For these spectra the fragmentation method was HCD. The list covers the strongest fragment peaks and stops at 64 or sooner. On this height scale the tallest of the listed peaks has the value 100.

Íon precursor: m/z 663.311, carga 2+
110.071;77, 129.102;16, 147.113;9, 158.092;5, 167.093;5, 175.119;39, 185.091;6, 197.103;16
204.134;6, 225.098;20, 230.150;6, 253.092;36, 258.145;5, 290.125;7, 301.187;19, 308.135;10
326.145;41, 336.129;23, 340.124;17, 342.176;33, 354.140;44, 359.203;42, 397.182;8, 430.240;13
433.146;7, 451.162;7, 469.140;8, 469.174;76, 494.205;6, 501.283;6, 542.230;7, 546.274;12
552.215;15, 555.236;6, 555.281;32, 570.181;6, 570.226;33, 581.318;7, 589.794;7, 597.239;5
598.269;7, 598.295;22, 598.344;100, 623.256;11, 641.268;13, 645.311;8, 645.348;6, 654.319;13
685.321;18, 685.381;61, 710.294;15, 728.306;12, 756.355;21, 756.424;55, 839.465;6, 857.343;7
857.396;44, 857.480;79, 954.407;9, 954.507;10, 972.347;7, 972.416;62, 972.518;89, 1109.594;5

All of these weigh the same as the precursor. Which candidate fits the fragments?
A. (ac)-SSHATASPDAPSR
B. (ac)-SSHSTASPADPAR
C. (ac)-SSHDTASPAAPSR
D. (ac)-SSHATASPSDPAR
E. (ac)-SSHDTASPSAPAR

Selected: C, (ac)-SSHDTASPAAPSR.

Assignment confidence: near certain
Assignments: 110.071 (imm(H)), 158.092 (y1-NH3), 175.119 (y1), 326.145 (a3), 336.129 (b3-H2O), 340.124 (int. SHD), 342.176 (y3-NH3), 354.140 (b3), 359.203 (y3), 430.240 (y4), 451.162 (b4-H2O), 469.174 (b4), 501.283 (y5), 546.274 (y11-H2O(2+)), 552.215 (b5-H2O), 555.281 (y11(2+)), 570.226 (b5)